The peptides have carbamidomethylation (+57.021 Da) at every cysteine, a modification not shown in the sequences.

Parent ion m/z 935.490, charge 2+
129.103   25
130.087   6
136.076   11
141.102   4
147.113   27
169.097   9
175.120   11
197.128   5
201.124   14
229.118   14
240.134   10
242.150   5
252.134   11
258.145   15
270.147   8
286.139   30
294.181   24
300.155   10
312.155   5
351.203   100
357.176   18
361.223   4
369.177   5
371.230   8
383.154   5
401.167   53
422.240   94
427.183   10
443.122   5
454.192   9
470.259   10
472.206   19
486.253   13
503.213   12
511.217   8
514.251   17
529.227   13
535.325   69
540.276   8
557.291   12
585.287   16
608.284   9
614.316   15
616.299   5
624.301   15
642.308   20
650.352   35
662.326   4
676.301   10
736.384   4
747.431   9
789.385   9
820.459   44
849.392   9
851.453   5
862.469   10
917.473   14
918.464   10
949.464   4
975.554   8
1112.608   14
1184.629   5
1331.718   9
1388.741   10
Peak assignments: 147.113 = y1 +K; 294.181 = y2 +F; 351.203 = y3 +G; 422.240 = y4 +A; 535.325 = y5 +L; 650.352 = y6 +D; 820.459 = y8 +GI; 129.103 = y1-H2O; 130.087 = y1-NH3; 917.473 = b8-H2O; 197.128 = int. PV; 201.124 = int. ID-CO; 229.118 = int. ID; 242.150 = int. LAG; 286.139 = int. DGI; 300.155 = int. DLA; 357.176 = int. DLAG; 401.167 = int. DGID
Proposed peptides:
#1 (ac)-ATCPVVHKDGIDLAGFK - 90%
Matched intensity: 57% | Source protein: Collagen alpha-1(XIV) chain (COL14A1, Q05707) | Location: 1215-1231 | Species: Homo sapiens | Observed mass: 1868.965 Da

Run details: The analysed material came from Homo sapiens. Conditions of this sample: material: colon mucosa biopsy (sigmoid); clinical group: ulcerative colitis (non-inflamed tissue); method: nanoLC C18, Q Exactive Plus, positive DDA, label-free. Precursor fragmentation: HCD.